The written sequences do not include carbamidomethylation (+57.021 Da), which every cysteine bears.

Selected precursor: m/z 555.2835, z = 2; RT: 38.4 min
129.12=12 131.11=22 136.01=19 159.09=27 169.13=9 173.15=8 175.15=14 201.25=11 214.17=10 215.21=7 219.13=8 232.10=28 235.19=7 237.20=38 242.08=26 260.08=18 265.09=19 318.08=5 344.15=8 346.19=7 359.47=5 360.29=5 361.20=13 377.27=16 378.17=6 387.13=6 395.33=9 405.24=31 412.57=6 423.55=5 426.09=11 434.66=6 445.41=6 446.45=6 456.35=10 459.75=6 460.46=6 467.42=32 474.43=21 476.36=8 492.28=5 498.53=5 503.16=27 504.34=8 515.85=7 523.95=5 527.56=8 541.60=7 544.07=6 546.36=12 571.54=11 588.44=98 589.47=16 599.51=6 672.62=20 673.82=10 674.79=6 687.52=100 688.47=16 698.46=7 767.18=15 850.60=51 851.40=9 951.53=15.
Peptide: SATYVNLEGR
ID confidence: confident
Next best: none
Mods: none
Intensity explained: 61%
Bond coverage: 7 of 9
Observed mass: 1108.552 Da
Order not fixed by the main ion series: S1-A2, E8-G9
Ion assignments:
129.12=12 [?] 131.11=22 [a2] 136.01=19 [immonium Y] 159.09=27 [b2] 169.13=9 [?] 173.15=8 [?] 175.15=14 [y1] 201.25=11 [?] 214.17=10 [y2-H2O] 215.21=7 [?] 219.13=8 [?] 232.10=28 [y2 or a3] 235.19=7 [?] 237.20=38 [?] 242.08=26 [b3-H2O] 260.08=18 [b3] 265.09=19 [?] 318.08=5 [?] 344.15=8 [?] 346.19=7 [?] 359.47=5 [?] 360.29=5 [?] 361.20=13 [y3] 377.27=16 [?] 378.17=6 [?] 387.13=6 [?] 395.33=9 [a4] 405.24=31 [b4-H2O] 412.57=6 [?] 423.55=5 [?] 426.09=11 [y7^2+] 434.66=6 [?] 445.41=6 [?] 446.45=6 [?] 456.35=10 [y4-H2O] 459.75=6 [?] 460.46=6 [?] 467.42=32 [y8-H2O^2+] 474.43=21 [y4] 476.36=8 [y8^2+] 492.28=5 [?] 498.53=5 [?] 503.16=27 [?] 504.34=8 [?] 515.85=7 [?] 523.95=5 [?] 527.56=8 [?] 541.60=7 [?] 544.07=6 [?] 546.36=12 [p-H2O^2+] 571.54=11 [?] 588.44=98 [y5] 589.47=16 [y5 M+1] 599.51=6 [?] 672.62=20 [?] 673.82=10 [?] 674.79=6 [?] 687.52=100 [y6] 688.47=16 [y6 M+1] 698.46=7 [?] 767.18=15 [?] 850.60=51 [y7] 851.40=9 [?] 951.53=15 [y8].

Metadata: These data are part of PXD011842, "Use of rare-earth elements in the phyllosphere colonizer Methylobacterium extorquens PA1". The sample was sourced from Methylorubrum extorquens PA1. The sample: strain: PA1; material: bacterial cells. Proteolytic enzyme: trypsin. The mass spectrometer used was Orbitrap Fusion, with HCD as the fragmentation method. Fragment tolerance: 0.5 m/z.